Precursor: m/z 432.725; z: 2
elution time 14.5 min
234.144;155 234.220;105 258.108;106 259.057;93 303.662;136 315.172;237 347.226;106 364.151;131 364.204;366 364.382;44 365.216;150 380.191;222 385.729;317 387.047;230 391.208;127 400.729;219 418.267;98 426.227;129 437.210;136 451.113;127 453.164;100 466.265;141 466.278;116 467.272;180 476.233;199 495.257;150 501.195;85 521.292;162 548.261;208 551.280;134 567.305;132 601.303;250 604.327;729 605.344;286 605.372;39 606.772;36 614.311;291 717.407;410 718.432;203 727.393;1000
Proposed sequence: M(ox)LGEALSK, 99%
Elemental formula: C36H65N9O13S | Calculated mass: 863.4423 Da | Matched intensity: 21% | Protein match: Prohibitin-2 (PHB2, Q2HJ97) | Residues: 237-244 | Taxon: Bos taurus | Neutral mass: 863.435 Da
Peak annotations: 234.144 y2 | 347.226 y3 | 400.729 p-CH4SO++ | 418.267 y4 | 604.327 y6 | 717.407 y7

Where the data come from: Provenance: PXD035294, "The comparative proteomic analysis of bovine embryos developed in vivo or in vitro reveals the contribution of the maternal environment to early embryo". Sample source (organism): Bos taurus. Sample details: material: pool of 4 embryos; time: 8-12 cell stage. enzyme=trypsin. Spectrometer: timsTOF.